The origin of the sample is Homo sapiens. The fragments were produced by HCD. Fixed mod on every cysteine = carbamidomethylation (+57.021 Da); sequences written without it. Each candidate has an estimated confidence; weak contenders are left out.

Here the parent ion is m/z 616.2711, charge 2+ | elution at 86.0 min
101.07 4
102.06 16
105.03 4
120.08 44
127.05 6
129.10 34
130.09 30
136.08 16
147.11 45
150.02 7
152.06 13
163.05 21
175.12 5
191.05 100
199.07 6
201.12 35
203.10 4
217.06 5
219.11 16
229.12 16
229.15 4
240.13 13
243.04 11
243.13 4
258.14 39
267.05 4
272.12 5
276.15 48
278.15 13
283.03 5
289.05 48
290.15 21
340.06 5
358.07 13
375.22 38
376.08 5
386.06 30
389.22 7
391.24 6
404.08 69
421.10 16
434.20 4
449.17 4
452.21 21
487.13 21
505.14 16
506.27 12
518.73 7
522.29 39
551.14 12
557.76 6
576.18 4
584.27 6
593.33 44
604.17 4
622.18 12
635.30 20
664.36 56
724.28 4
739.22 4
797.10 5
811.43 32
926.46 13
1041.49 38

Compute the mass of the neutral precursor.
1230.528 Da. Working: subtract the proton mass 1.00728 from the m/z, then multiply by 2.

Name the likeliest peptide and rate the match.
[Carbamyl]-M[Oxidation]DDFAAFVEK
Chance of being right: 99%

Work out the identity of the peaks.
102.06 [immonium E]; 120.08 [immonium F]; 129.10 [y1-H2O]; 130.09 [y1-NH3]; 147.11 [y1]; 163.05 [a1]; 191.05 [b1]; 201.12 [internal-VE-CO]; 219.11 [internal-FA]; 229.12 [internal-VE]; 258.14 [y2-H2O]; 276.15 [y2]; 290.15 [internal-FAA]; 375.22 [y3]; 389.22 [internal-AAFV]; 421.10 [b3]; 449.17 [internal-DDFA]; 522.29 [y4]; 584.27 [precursor-CH4SO 2+]; 593.33 [y5]; 664.36 [y6]; 811.43 [y7]; 926.46 [y8]; 1041.49 [y9]

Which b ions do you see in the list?
b1 and b3.

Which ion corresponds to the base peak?
The peak at m/z 191.05 is assigned to b1, which represents the first residue (M), charge 1+.

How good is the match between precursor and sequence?
Expected m/z 616.2686; deviation +4.0 ppm.

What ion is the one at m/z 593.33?
m/z 593.33: y5, the last 5 residues (AFVEK), charge 1+.